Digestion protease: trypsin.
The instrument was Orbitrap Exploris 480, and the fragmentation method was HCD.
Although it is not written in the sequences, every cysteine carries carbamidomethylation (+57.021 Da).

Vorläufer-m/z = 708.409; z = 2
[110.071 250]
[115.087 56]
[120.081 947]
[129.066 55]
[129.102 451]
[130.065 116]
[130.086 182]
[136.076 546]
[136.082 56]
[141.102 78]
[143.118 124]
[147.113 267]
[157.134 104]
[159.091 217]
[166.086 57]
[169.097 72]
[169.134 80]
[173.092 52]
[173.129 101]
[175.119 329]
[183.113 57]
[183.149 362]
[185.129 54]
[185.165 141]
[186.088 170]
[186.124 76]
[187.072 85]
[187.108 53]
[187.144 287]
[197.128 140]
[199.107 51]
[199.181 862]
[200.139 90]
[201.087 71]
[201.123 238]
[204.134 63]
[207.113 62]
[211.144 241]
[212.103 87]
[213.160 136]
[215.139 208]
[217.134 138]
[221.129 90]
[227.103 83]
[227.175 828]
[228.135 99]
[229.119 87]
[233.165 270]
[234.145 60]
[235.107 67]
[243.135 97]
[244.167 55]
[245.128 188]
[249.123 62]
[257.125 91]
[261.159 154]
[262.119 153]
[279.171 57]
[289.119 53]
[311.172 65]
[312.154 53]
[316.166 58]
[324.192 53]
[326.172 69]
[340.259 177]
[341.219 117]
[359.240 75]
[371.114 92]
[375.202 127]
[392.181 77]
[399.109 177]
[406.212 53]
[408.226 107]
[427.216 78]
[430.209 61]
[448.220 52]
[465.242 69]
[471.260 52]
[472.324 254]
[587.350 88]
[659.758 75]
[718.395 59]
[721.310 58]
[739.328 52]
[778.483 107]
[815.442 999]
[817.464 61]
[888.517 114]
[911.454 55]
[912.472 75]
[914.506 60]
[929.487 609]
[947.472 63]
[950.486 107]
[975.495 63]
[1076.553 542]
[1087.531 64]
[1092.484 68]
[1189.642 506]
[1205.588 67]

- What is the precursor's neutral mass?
  Neutral mass: 1414.803 Da; formula: (m/z − 1.00728) × 2.

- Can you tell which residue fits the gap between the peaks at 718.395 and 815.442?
  The gap equals 97.047 and corresponds to proline (P), which has a residue mass of 97.053.

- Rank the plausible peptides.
  LILFNPMDILAR
Match probability: 99%
Runners-up: none in contention

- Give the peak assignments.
  * 175.119 = y_1
* 359.240 = y_3
* 472.324 = y_4
* 587.350 = y_5
* 718.395 = y_6
* 815.442 = y_7
* 408.226 = y_7++
* 929.487 = y_8
* 1076.553 = y_9
* 1189.642 = y_10
* 227.175 = b_2
* 340.259 = b_3
* 199.181 = a_2
* 157.134 = internal-LA-CO
* 185.129 = internal-LA
* 201.123 = internal-DI-CO
* 212.103 = internal-NP
* 229.119 = internal-DI
* 233.165 = internal-LF-CO
* 261.159 = internal-LF
* 262.119 = internal-FN
* 375.202 = internal-LFN
* 120.081 = F immonium

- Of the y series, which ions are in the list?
  y1, y3, y4, y5, y6, y7, y8, y9 and y10.

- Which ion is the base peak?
  Ion: y_7. m/z: 815.442. Corresponds to the last 7 residues (PMDILAR), charge 1+.

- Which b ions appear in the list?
  b2 and b3.

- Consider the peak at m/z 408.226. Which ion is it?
  The identity of the m/z 408.226 peak is y_7++: the last 7 residues (PMDILAR), charge 2+.